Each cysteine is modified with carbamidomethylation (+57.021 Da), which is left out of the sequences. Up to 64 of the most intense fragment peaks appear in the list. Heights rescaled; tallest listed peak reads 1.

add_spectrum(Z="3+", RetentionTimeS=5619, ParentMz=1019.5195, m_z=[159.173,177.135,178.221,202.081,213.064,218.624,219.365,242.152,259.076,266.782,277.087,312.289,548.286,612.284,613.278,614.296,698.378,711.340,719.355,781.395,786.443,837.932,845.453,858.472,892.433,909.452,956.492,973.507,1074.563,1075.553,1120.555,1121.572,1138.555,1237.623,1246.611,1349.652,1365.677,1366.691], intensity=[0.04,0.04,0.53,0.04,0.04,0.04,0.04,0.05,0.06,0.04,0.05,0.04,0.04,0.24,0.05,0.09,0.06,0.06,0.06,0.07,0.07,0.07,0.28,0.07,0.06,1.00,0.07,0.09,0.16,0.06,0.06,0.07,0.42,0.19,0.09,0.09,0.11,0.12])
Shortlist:
  EM[Oxidation]LK[GG]LLDFGSLSNLQVTQPTVGM[Oxidation]NFK [0.90]
Calculated monoisotopic mass: 3055.5358 Da
Error: +0.3 ppm
Bond coverage: 10 of 25
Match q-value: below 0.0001
Order not shown by the fragments: E1-M2, L3-L6, G9-L14, T17-Q18, P19-T20, G22-K26
Fragment matches: {"int SN": 202.081, "int LQ": 242.152, "b2-18": 259.076, "b2": 277.087, "y5": 612.284, "b4-18": 614.296, "y6": 711.340, "b13-17^2": 781.395, "b14-17^2": 837.932, "y8-64": 845.453, "b6": 858.472, "y8-17": 892.433, "y8": 909.452, "b7-17": 956.492, "b7": 973.507, "b18^2": 1074.563, "b8": 1120.555, "y10": 1138.555, "y11": 1237.623, "b10-18": 1246.611, "y12": 1365.677, "y12 13C": 1366.691}

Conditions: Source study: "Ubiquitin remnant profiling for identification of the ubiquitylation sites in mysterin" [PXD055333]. Sample: Homo sapiens. The sample: strain: HEK293T; material: cells; genotype: mysterin wild type overexpression; extract: K-ε-GG ubiquitin remnant peptide enrichment. Enzymatic digestion was performed using trypsin. Acquisition details: instrument Orbitrap Fusion Lumos, fragmentation HCD.